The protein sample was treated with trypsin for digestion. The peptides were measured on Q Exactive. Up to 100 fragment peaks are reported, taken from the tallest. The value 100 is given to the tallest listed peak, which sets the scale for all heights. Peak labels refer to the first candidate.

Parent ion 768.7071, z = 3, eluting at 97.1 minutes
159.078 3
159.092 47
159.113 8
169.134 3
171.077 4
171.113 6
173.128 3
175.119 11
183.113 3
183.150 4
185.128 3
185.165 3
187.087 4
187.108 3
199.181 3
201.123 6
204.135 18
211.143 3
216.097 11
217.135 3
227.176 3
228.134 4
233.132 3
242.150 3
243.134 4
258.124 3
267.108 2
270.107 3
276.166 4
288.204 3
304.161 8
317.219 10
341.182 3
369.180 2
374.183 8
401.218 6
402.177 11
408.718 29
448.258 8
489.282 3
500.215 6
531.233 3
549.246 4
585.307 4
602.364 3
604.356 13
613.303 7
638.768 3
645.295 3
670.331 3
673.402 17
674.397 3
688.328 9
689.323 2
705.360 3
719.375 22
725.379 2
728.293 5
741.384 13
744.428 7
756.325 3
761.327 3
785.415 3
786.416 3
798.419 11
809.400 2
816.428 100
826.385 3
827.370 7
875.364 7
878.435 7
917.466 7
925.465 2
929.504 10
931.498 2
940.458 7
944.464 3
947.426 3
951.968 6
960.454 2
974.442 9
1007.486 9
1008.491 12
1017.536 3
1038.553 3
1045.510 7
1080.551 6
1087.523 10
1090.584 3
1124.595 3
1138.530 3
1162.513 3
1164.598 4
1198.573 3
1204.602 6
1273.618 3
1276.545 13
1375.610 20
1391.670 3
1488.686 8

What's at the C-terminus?
Lysine, K.

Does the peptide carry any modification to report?
No.

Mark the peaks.
mz,ion
816.428,y8
159.092,imm. W
408.718,y8++
719.375,y7
1375.610,b12
204.135,y2
604.356,y6
1276.545,b11
216.097,b3
402.177,b4
798.419,y8-H2O
929.504,y9
317.219,y3
159.113,y3++
448.258,y4
1488.686,b13
374.183,a4
613.303,internal-PDGVML
878.435,y16++
171.113,internal-LG
951.968,y17++
500.215,internal-PDGVM
183.150,internal-LP-CO
549.246,b5
258.124,internal-AW
638.768,b11++
531.233,b5-H2O
187.108,y2-NH3
211.143,internal-LP
270.107,internal-PDG
267.108,internal-EH
369.180,internal-PDGV

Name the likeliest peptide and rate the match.
SGAWFAFEHENVLPDGVMLGK
Reliability: very high, 99%